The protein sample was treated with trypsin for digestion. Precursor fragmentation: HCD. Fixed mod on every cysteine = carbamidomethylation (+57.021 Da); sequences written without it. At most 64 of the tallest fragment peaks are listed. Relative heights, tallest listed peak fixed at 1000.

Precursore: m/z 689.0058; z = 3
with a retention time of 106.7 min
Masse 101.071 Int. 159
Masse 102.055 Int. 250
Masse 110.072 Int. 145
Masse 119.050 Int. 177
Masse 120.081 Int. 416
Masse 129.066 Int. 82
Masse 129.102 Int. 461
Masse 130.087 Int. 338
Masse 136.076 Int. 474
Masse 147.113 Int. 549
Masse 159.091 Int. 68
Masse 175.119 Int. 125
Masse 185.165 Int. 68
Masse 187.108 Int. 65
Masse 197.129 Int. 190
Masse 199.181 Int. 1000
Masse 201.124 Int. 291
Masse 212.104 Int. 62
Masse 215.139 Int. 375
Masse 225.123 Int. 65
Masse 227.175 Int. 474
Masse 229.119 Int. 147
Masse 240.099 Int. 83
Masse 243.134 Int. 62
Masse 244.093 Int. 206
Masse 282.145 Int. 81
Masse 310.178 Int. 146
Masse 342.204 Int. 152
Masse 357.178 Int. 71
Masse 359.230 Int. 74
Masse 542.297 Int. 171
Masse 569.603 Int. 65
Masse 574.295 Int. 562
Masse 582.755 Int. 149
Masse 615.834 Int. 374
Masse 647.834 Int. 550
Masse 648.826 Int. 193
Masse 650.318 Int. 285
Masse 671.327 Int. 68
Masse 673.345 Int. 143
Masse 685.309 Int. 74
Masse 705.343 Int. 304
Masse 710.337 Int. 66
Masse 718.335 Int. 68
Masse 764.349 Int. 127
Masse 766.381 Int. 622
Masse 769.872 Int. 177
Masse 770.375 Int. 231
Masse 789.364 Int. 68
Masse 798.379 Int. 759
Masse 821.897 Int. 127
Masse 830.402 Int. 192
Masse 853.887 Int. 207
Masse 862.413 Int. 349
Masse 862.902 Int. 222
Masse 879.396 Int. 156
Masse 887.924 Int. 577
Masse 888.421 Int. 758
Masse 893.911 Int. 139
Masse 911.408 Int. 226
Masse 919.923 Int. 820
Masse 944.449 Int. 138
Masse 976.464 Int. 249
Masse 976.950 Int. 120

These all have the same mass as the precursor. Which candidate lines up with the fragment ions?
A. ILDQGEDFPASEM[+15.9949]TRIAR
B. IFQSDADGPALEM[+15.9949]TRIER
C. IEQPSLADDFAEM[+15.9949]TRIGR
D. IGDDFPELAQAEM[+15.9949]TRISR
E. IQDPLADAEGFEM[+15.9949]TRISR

A
Matched fragment ions of the b and y series: 12 for A, 2 for B, 3 for C, 2 for D and 3 for E.

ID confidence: 99%
Fragment ions:
| m/z | ion |
|---|---|
| 101.071 | imm. Q |
| 102.055 | imm. E |
| 120.081 | imm. F |
| 175.119 | y1 |
| 199.181 | a2 |
| 227.175 | b2 |
| 342.204 | b3 |
| 357.178 | int(LDQ) |
| 542.297 | y10-CH4SO^2 |
| 574.295 | y10^2 |
| 615.834 | y11-CH4SO^2 |
| 647.834 | y11^2 |
| 673.345 | y12-CH4SO^2 |
| 705.343 | y12^2 |
| 766.381 | y14-CH4SO^2 |
| 769.872 | y13^2 |
| 770.375 | y13^2 iso1 |
| 789.364 | y14-H2O^2 |
| 798.379 | y14^2 |
| 853.887 | b15^2 |
| 862.413 | y15^2 |
| 887.924 | y16-CH4SO^2 |
| 888.421 | y16-CH4SO^2 iso1 |
| 911.408 | y16-NH3^2 |
| 919.923 | y16^2 |
| 976.464 | y17^2 |